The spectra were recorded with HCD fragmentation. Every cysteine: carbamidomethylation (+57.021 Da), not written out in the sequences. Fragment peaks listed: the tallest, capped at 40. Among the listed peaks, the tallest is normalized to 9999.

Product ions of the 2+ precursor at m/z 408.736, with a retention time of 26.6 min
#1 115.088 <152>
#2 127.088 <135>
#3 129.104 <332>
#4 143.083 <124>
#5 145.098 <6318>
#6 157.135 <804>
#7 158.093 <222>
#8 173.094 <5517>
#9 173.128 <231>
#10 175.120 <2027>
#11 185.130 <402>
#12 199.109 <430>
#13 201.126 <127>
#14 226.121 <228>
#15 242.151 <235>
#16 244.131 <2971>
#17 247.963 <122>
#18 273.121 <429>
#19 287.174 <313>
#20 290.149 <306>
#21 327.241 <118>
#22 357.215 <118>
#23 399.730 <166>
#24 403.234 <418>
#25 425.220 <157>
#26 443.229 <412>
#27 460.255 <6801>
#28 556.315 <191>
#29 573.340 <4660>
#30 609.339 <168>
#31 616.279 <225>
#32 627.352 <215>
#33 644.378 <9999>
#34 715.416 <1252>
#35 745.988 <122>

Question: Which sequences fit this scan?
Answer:
1. TAALGLDR 99%

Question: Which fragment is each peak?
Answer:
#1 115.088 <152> [int AA-CO]
#2 127.088 <135> [unassigned]
#3 129.104 <332> [unassigned]
#4 143.083 <124> [int AA]
#5 145.098 <6318> [a2+]
#6 157.135 <804> [int AL-CO]
#7 158.093 <222> [y1-NH3+]
#8 173.094 <5517> [b2+]
#9 173.128 <231> [unassigned]
#10 175.120 <2027> [y1+]
#11 185.130 <402> [int AL]
#12 199.109 <430> [unassigned]
#13 201.126 <127> [unassigned]
#14 226.121 <228> [b3-H2O+]
#15 242.151 <235> [int ALG]
#16 244.131 <2971> [b3+]
#17 247.963 <122> [unassigned]
#18 273.121 <429> [y2-NH3+]
#19 287.174 <313> [y5++]
#20 290.149 <306> [y2+]
#21 327.241 <118> [unassigned]
#22 357.215 <118> [b4+]
#23 399.730 <166> [parent-H2O++]
#24 403.234 <418> [y3+]
#25 425.220 <157> [unassigned]
#26 443.229 <412> [y4-NH3+]
#27 460.255 <6801> [y4+]
#28 556.315 <191> [y5-NH3+]
#29 573.340 <4660> [y5+]
#30 609.339 <168> [unassigned]
#31 616.279 <225> [unassigned]
#32 627.352 <215> [y6-NH3+]
#33 644.378 <9999> [y6+]
#34 715.416 <1252> [y7+]
#35 745.988 <122> [unassigned]

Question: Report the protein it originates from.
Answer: UDP-glucose 4-epimerase (GALE, Q14376), residues 321 to 328.

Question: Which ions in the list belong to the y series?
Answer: y1, y2, y3, y4, y5, y6 and y7.

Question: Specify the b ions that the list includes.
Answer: b2, b3 and b4.